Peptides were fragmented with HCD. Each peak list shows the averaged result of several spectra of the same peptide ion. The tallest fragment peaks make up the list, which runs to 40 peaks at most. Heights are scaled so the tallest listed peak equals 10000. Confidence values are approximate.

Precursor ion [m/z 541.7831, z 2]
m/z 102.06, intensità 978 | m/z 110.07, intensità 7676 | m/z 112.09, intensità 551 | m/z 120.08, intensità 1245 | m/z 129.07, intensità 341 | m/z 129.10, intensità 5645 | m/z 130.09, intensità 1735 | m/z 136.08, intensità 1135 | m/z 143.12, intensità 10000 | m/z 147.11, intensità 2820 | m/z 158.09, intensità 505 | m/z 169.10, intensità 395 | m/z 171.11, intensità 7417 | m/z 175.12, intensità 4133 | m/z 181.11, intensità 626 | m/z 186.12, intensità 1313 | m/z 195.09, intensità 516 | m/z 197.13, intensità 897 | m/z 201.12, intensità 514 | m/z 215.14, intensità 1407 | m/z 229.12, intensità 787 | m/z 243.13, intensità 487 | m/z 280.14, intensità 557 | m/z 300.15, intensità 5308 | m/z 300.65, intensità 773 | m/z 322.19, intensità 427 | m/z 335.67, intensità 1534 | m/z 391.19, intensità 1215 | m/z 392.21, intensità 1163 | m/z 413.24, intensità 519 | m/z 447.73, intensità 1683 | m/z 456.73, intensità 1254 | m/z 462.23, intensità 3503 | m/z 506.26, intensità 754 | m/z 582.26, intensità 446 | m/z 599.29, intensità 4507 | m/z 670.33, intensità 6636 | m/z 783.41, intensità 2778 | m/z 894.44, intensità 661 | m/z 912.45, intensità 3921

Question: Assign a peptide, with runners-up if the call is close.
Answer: AVEIAHASER 99%

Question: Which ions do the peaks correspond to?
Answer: immonium E (102.06), immonium H (110.07), immonium R-NH3 (112.09), a2 (143.12), y1-NH3 (158.09), b2 (171.11), y1 (175.12), internal-VE-CO (201.12), internal-EI-CO (215.14), internal-VE (229.12), internal-EI (243.13), internal-AHA (280.14), b3 (300.15), internal-IAH (322.19), y6²⁺ (335.67), y3 (391.19), y7²⁺ (392.21), b4 (413.24), y8-H2O²⁺ (447.73), y8²⁺ (456.73), y4 (462.23), y9²⁺ (506.26), y5-NH3 (582.26), y5 (599.29), y6 (670.33), y7 (783.41), y8-H2O (894.44), y8 (912.45)

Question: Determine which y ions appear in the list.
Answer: y1, y3, y4, y5, y6, y7, y8 and y9.

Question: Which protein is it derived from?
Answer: Citrate lyase subunit beta (citE, P0A9I1), residues 147 to 156.